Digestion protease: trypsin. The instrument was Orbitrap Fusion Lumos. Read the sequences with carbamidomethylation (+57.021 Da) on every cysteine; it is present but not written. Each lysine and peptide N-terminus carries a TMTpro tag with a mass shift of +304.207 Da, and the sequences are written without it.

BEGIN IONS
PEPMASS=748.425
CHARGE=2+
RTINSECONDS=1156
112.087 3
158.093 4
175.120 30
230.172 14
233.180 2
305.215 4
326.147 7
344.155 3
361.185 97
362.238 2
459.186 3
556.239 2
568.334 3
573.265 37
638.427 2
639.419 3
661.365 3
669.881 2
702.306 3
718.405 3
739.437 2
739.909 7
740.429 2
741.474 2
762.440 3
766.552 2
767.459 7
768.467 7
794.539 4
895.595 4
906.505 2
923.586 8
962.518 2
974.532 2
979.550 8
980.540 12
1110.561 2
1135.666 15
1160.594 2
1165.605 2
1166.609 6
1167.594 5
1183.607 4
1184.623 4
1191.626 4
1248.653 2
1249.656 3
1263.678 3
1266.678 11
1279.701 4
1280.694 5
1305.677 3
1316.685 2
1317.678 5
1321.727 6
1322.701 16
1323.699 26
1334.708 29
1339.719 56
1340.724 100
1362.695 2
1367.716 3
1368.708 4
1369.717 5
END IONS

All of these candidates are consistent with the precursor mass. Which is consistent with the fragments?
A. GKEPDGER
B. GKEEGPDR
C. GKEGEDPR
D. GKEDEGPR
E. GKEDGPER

Option A. Compare the matched b and y ions: 11 for A, 8 for B, 8 for C, 8 for D and 8 for E.

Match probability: 0.99
Annotation: 112.087 -> immonium R-NH3; 158.093 -> y1-NH3; 175.120 -> y1; 305.215 -> whole tag; 344.155 -> y3-NH3; 361.185 -> y3; 362.238 -> b1; 459.186 -> y4-NH3; 556.239 -> y5-NH3; 568.334 -> b5++; 573.265 -> y5; 661.365 -> b7++; 702.306 -> y6; 739.909 -> prec-NH3++; 766.552 -> a2; 794.539 -> b2; 895.595 -> a3; 923.586 -> b3; 1135.666 -> b5; 1321.727 -> b7